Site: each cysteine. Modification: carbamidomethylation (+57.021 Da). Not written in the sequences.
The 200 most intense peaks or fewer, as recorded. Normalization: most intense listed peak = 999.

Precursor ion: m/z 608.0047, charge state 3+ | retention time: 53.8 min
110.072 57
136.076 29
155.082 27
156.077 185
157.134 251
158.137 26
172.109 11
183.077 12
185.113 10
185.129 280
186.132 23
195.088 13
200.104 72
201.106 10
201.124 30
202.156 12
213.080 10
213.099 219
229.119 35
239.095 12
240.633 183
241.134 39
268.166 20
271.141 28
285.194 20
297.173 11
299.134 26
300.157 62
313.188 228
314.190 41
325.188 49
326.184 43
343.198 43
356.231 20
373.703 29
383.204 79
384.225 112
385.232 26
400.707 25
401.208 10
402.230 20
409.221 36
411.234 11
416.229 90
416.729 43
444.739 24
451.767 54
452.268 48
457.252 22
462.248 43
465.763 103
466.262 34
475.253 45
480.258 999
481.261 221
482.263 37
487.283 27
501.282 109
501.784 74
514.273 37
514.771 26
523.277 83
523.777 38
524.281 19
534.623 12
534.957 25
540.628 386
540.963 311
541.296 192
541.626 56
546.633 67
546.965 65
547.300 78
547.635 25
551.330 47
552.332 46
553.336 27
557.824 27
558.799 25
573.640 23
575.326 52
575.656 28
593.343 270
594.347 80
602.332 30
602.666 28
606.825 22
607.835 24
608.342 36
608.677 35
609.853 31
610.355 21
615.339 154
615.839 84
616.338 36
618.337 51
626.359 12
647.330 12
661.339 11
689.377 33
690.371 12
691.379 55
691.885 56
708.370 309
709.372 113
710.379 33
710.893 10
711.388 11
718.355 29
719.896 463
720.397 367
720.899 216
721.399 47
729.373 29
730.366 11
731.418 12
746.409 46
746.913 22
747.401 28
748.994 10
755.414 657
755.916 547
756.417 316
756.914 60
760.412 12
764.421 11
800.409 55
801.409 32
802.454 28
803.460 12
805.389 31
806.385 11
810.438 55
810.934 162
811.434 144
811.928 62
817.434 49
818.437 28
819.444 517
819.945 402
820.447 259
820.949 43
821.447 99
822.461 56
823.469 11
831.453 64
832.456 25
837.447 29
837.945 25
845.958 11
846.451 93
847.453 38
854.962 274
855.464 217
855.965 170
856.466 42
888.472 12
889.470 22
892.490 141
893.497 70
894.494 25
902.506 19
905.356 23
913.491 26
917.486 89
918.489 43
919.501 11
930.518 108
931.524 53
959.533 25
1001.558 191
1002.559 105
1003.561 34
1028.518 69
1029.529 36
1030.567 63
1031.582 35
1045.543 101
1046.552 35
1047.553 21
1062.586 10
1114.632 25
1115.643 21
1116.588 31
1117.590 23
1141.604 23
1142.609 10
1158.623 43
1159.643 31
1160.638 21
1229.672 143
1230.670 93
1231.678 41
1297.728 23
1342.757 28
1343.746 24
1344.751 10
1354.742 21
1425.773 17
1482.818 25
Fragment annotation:
- y1 +H, 156.077
- y2 +G, 213.099
- y3 +L, 326.184
- y4 +G, 383.204
- y5 +P, 480.258
- y5++, 240.633
- y6 +L, 593.343
- y6++, 297.173
- y7 +D, 708.370
- y8++ +I, 411.234
- y9 +A, 892.490
- y12++ +RAV, 609.853
- y13++ +Y, 691.379
- y14++ +G, 719.896
- y15++ +A, 755.414
- y16++ +Q, 819.444
- y16+++, 546.633
- y17++ +A, 854.962
- b2 +LA, 185.129
- b3 +Q, 313.188
- b4 +A, 384.225
- b7 +GYR, 760.412
- b8 +A, 831.453
- b8++, 416.229
- b9 +V, 930.518
- b9++, 465.763
- b10 +A, 1001.558
- b10++, 501.282
- b11 +I, 1114.632
- b11++, 557.824
- b12 +D, 1229.672
- b12++, 615.339
- b13 +L, 1342.757
- y2-H2O, 195.088
- y8-H2O++, 402.230
- y10-H2O++, 487.283
- y14-H2O++, 710.893
- y15-H2O++, 746.409
- y16-H2O++, 810.438
- y16-NH3++, 810.934
- y17-H2O++, 845.958
- y17-NH3++, 846.451
- b9-NH3, 913.491
- b9-NH3++, 457.252
- a2, 157.134
- a3, 285.194
- a4, 356.231
- a8, 803.460
- parent-NH3+++, 602.332
- internal PG, 155.082
- internal AQ-CO, 172.109
- internal AQ, 200.104
- internal ID-CO, 201.124
- internal ID, 229.119
- internal LPG, 268.166
- internal AQA, 271.141
- internal AID, 300.157
- internal PGLG, 325.188
- imm. H, 110.072
- imm. Y, 136.076
- a2 iso1, 158.137
- b2 iso1, 186.132
- internal AQ iso1, 201.106
- y5++ iso1, 241.134
- b3 iso1, 314.190
- b4 iso1, 385.232
- b8++ iso1, 416.729
- b9++ iso1, 466.262
- y5 iso1, 481.261
- y5 iso2, 482.263
- b10++ iso1, 501.784
- y16+++ iso1, 546.965
- y16+++ iso2, 547.300
- y16+++ iso3, 547.635
- y6 iso1, 594.347
- parent-NH3+++ iso1, 602.666
- y12++ iso1, 610.355
- b12++ iso1, 615.839
- b12++ iso2, 616.338
- y13++ iso1, 691.885
- y7 iso1, 709.372
- y7 iso2, 710.379
- y14-H2O++ iso1, 711.388
- y14++ iso1, 720.397
- y14++ iso2, 720.899
- y14++ iso3, 721.399
- y15-H2O++ iso1, 746.913
- y15++ iso1, 755.916
- y15++ iso2, 756.417
- y15++ iso3, 756.914
- y16-NH3++ iso1, 811.434
- y16++ iso1, 819.945
- y16++ iso2, 820.447
- y16++ iso3, 820.949
- b8 iso1, 832.456
- y17++ iso1, 855.464
- y17++ iso2, 855.965
- y17++ iso3, 856.466
- y9 iso1, 893.497
- y9 iso2, 894.494
- b9 iso1, 931.524
- b10 iso1, 1002.559
- b10 iso2, 1003.561
- b11 iso1, 1115.643
- b12 iso1, 1230.670
- b12 iso2, 1231.678
Matches:
  LAQAGYRAVAIDLPGLGH (firm, 99%)
Monoisotopic mass: 1820.9897 Da
Precursor error: +1.4 ppm
Share of listed intensity explained: 76%
Bond coverage: 17 of 17
From protein: Putative protein-lysine deacylase ABHD14B (ABHD14B, Q96IU4)
Location: 57-74
Organism: Homo sapiens
Precursor neutral mass: 1820.992 Da

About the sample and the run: Derived from Homo sapiens. How were the ions fragmented? By HCD.